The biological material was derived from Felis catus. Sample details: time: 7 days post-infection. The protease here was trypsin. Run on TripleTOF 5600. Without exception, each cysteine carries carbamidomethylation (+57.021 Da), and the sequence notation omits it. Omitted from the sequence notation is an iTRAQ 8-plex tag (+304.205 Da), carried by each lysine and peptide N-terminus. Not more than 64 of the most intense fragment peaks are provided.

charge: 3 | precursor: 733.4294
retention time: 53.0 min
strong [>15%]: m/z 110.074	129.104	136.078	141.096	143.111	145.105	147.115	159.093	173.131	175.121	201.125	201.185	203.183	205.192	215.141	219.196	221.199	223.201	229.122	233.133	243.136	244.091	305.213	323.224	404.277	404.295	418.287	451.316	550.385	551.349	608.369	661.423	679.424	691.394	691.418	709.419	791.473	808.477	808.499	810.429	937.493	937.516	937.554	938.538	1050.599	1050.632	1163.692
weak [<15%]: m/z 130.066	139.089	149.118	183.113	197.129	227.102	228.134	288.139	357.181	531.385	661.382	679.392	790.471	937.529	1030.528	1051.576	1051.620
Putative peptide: VFGTVEILENLEVK
Confidence: very high
Other candidates: none in contention
Calculated monoisotopic mass: 2197.2819 Da
Mass error: -7.1 ppm
Matched intensity: 30%
Backbone bonds with an ion: 11 of 13
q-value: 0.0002
Protein match: Nucleoporin 210 (NUP210, A0ABI7XEN2)
Peak identities: 305.213 -> tag ion | 404.277 -> b1+ | 451.316 -> y1+ | 550.385 -> y2+ | 551.349 -> b2+ | 608.369 -> b3+ | 661.423 -> y3-H2O+ | 679.424 -> y3+ | 691.418 -> b4-H2O+ | 709.419 -> b4+ | 790.471 -> b5-H2O+ | 808.477 -> b5+ | 937.529 -> b6+ | 1050.599 -> b7+ | 1163.692 -> b8+